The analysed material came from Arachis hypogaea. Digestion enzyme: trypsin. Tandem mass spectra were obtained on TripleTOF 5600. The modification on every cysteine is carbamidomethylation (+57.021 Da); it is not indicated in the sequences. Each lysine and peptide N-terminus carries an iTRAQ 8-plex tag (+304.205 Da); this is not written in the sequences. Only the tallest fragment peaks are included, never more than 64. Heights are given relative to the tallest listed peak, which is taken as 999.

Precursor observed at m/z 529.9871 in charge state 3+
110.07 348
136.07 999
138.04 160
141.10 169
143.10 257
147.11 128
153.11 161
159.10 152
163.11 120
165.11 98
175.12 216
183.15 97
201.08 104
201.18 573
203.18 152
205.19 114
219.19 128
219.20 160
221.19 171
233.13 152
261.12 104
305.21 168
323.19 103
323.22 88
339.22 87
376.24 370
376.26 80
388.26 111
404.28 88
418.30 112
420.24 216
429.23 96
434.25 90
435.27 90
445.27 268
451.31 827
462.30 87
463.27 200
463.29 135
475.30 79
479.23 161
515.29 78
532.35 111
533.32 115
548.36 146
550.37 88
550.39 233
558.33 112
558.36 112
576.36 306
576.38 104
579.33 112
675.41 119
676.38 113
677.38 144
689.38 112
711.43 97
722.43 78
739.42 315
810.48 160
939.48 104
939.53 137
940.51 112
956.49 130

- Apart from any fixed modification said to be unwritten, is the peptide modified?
  No, none.

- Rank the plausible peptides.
  ASLYAEVVK (99%)

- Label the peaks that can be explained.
  136.07	immonium Y
376.24	b(1)
445.27	b(2)-H2O
451.31	y(1)
463.27	b(2)
548.36	a(3)
558.36	b(3)-H2O
576.36	b(3)
739.42	b(4)

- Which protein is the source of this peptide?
  Nuclear pore protein (Ahy_A08g040229, A0A445BYJ1), residues 205 to 213 (shared; other genes: 1).